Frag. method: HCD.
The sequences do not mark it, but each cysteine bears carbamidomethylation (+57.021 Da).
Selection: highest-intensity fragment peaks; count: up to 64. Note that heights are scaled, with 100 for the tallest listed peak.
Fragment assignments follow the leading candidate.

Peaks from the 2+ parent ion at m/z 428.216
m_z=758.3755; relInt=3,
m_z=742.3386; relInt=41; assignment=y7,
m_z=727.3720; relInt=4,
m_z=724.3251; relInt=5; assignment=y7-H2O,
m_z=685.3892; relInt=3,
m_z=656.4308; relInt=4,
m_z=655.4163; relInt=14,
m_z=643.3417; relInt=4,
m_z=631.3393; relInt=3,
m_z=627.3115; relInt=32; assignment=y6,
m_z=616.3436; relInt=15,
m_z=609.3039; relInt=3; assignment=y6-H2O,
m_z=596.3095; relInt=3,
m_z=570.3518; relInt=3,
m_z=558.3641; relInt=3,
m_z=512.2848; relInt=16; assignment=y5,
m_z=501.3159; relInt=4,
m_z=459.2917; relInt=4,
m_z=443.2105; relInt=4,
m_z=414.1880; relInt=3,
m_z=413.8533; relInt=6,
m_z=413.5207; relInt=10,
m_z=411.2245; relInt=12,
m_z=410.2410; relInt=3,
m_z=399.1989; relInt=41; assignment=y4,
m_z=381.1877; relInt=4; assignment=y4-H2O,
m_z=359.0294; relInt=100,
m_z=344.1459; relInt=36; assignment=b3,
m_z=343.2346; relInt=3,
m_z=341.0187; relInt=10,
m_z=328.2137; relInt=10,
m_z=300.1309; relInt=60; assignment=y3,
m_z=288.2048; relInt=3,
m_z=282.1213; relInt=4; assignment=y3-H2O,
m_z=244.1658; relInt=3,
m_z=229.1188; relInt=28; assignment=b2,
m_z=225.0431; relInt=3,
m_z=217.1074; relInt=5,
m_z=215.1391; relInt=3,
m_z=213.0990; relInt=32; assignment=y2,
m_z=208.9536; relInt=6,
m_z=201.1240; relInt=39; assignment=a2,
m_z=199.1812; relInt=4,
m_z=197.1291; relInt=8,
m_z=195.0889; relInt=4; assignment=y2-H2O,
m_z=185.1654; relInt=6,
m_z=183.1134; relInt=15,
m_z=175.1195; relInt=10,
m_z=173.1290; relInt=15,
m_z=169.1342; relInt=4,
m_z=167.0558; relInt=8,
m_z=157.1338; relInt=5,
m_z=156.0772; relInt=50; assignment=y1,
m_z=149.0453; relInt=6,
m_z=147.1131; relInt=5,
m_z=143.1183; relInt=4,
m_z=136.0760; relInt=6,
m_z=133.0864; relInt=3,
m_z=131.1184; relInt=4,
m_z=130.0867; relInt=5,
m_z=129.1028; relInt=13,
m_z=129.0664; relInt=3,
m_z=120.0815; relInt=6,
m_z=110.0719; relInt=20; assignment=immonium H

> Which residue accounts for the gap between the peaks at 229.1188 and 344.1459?
A residue mass of 115.0269, that of aspartate (D), matches the observed gap of 115.0271.

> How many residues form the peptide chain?
8 residues long.

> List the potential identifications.
IDDIVSGH (confidence 99%)

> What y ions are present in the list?
y1, y2, y3, y4, y5, y6 and y7.

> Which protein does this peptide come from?
T-complex protein 1 subunit gamma (CCT3, P49368), residues 519 to 526.

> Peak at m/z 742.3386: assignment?
The ion y7 gives the peak at m/z 742.3386; it corresponds to the last 7 residues (DDIVSGH), charge 1+.

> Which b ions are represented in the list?
b2 and b3.